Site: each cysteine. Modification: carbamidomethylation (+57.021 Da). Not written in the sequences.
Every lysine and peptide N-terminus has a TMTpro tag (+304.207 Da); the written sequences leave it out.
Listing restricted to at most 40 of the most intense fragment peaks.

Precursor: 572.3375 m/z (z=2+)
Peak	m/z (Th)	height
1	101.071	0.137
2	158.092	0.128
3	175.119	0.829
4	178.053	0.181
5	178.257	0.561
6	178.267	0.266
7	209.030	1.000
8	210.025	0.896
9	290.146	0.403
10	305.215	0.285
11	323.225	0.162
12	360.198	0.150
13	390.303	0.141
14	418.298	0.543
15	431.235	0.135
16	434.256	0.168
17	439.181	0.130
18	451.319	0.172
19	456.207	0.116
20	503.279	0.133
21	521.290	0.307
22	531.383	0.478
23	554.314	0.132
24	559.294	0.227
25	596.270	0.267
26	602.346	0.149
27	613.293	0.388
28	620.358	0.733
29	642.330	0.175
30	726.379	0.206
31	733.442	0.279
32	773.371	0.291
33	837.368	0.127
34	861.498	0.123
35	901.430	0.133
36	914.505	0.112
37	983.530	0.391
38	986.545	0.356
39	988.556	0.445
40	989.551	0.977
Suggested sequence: ILPPEDR (95%)
Modified residues: only the fixed ones
Chemical formula: C45[13C]7H87N11[15N]2O15
Theoretical neutral mass: 1142.6620 Da
Explained intensity: 30%
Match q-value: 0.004
Residues whose order the peaks leave open: P3-E5
Marked peaks: 158.092 is y1-NH3, 175.119 is y1, 290.146 is y2, 305.215 is tag ion, 390.303 is a1, 418.298 is b1, 439.181 is int. PPED, 531.383 is b2, 596.270 is y5-NH3, 613.293 is y5, 726.379 is y6

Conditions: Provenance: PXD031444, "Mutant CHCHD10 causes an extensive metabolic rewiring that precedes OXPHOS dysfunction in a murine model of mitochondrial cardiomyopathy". The sample derives from Mus musculus. The sample: material: heart. The proteins underwent trypsin digestion. Acquisition: HCD on Orbitrap Fusion Lumos.